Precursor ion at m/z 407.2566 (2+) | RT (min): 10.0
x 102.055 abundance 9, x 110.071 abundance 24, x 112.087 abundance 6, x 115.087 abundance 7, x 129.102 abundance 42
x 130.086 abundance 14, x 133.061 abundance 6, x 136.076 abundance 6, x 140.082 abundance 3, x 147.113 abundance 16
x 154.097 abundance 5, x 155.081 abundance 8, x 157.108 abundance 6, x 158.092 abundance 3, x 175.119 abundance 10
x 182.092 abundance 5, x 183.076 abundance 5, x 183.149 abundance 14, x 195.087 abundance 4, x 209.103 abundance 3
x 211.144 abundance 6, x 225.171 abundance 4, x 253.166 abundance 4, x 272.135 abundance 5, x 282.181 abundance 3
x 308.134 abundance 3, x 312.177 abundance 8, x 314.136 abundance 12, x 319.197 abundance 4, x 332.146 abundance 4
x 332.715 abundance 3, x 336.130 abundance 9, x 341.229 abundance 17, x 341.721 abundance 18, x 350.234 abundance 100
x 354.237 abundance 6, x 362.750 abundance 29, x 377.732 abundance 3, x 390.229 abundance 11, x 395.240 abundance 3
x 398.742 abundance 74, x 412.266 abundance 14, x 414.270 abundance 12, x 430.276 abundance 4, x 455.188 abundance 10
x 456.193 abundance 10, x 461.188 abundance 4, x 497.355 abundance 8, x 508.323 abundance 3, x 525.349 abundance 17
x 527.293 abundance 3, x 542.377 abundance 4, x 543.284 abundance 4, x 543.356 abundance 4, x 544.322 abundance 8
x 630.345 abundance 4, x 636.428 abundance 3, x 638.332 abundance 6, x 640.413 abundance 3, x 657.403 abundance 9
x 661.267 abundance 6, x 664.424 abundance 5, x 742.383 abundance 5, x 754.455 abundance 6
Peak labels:
112.087: imm(R-NH3)
133.061: y1+
253.166: b2-NH3+
272.135: y2-NH3+
332.715: b6-NH3++
341.229: b3+
395.240: b4-NH3+
398.742: precursor-NH3++
412.266: b4+
497.355: a5+
508.323: b5-NH3+
525.349: b5+
527.293: y5-NH3+
544.322: y5+
657.403: y6+
664.424: b6-NH3+
Possible peptides: {"RLAALRN": "99%"}
Formula: C34H64N14O9
Mass error: +0.7 ppm
Share of listed intensity explained: 28%
Neutral mass: 812.499 Da

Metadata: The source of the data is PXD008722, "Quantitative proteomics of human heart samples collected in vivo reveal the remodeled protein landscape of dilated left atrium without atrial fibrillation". Derived from Homo sapiens. Recorded for this sample: material: right atrium biopsy; clinical group: mitral valve regurgitation; fraction: 12. Enzymatic digestion was performed using trypsin. Instrument: Q Exactive, HCD.